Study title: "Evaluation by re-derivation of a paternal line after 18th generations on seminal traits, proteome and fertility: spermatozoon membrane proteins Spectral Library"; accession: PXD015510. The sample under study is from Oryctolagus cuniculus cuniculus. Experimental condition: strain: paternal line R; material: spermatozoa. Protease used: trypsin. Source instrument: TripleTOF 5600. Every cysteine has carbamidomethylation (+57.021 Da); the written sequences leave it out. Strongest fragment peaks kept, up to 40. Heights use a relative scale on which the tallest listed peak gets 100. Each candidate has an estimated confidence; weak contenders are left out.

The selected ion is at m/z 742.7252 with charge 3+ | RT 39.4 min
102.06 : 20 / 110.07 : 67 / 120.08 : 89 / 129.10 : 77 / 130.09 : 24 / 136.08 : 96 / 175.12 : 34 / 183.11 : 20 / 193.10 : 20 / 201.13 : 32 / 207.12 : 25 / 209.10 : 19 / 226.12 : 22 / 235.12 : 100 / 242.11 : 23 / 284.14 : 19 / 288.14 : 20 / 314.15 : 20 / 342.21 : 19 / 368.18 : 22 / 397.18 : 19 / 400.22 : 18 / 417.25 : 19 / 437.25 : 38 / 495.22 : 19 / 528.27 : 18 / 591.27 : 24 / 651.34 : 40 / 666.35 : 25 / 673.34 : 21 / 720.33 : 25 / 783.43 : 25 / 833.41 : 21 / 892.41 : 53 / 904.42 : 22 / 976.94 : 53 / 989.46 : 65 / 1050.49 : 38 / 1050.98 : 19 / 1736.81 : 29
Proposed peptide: LVGQGASAVLLDLPSSDGEAQAK, probability 60%
Precursor neutral mass: 2225.154 Da
Interpreted peaks: 102.06 E immonium, 129.10 y1-H2O, 130.09 y1-NH3, 201.13 y2-NH3, 342.21 internal-LLD, 400.22 y4-NH3, 417.25 y4, 437.25 b5-H2O, 495.22 y10^2, 528.27 y5-H2O, 666.35 b8-H2O, 783.43 b9, 892.41 y9, 989.46 y10